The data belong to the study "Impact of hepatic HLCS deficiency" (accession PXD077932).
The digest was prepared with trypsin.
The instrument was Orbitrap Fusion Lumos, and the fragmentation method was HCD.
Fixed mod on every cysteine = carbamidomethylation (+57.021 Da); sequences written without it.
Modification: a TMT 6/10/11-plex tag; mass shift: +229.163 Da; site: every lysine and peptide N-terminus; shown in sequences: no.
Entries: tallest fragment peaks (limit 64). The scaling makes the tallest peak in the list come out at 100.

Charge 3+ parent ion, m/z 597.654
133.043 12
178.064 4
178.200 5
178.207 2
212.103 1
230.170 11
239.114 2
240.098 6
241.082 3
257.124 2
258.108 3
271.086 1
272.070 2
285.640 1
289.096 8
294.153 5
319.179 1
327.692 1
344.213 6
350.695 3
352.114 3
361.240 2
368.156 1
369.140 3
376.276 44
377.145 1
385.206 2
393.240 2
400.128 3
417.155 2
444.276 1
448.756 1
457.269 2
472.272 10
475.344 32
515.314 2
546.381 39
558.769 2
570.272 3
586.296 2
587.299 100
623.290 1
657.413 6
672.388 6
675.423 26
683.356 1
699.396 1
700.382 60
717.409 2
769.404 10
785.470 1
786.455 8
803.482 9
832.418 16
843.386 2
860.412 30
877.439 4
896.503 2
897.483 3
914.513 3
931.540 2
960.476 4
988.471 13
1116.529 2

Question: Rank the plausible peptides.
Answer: NQDLCQQEAVK
Posterior probability: 99%

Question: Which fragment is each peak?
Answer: 133.043 immonium C(cam), 230.170 whole tag, 240.098 int(QE-H2O), 257.124 int(QQ), 258.108 int(QE), 289.096 int(CQ), 344.213 b1+, 376.276 y1+, 393.240 y5-H2O++, 417.155 int(CQQ), 444.276 a2+, 457.269 y6-H2O++, 472.272 b2+, 475.344 y2+, 546.381 y3+, 570.272 b3-NH3+, 587.299 b3+, 657.413 y4-H2O+, 672.388 a4+, 675.423 y4+, 683.356 b4-NH3+, 700.382 b4+, 785.470 y5-H2O+, 786.455 y5-NH3+, 803.482 y5+, 832.418 a5+, 843.386 b5-NH3+, 860.412 b5+, 914.513 y6-NH3+, 931.540 y6+, 960.476 a6+, 988.471 b6+, 1116.529 b7+

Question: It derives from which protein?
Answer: Protein disulfide-isomerase A5 (Pdia5, Q921X9), residues 459 to 469.